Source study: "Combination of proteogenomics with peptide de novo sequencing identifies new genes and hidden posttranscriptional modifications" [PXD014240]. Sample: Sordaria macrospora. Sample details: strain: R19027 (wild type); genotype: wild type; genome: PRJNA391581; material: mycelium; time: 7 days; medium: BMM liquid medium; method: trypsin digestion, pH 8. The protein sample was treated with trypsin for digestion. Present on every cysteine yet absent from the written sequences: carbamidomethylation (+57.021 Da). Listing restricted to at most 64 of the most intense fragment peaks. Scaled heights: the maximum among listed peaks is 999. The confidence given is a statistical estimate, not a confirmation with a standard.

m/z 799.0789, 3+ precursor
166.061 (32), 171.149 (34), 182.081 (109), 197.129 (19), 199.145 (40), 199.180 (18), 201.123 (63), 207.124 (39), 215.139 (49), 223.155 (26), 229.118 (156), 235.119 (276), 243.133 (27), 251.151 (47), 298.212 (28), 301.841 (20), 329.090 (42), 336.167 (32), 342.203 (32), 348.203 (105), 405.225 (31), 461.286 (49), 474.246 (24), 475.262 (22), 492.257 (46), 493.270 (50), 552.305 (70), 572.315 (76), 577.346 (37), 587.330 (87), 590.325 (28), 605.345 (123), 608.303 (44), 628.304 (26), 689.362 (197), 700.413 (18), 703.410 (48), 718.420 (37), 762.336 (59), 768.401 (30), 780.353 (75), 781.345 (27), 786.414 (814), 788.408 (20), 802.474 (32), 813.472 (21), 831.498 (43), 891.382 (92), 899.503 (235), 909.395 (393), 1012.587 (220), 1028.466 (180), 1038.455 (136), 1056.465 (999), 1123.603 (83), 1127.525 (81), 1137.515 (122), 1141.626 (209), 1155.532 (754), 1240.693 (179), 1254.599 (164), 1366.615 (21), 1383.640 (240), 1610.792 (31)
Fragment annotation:
171.149: VV-28 internal
182.081: y1
199.145: VV internal
201.123: SL internal
207.124: PH-28 internal
215.139: a2
223.155: LH-28 internal
229.118: VE internal
235.119: PH internal
243.133: b2
251.151: LH internal
342.203: VEI internal
348.203: LPH internal
405.225: PHIG internal
461.286: ILPH internal
475.262: b4-18
492.257: PHIGS internal
552.305: y5
605.345: PHIGSL internal
608.303: b5
689.362: y6
762.336: b7-18
768.401: y7-18
780.353: b7
786.414: y7
891.382: b8-18
899.503: y8
909.395: b8
1012.587: y9
1028.466: a9
1038.455: b9-18
1056.465: b9
1137.515: b10-18
1141.626: y10
1155.532: b10
1240.693: y11
1254.599: b11
1383.640: b12
Sequences that fit:
#1 EILHDGDEFVVEILPHIGSLY - uncertain
#2 ELLHDGDEFVVEILPHIGSLY - uncertain
Neutral mass: 2394.215 Da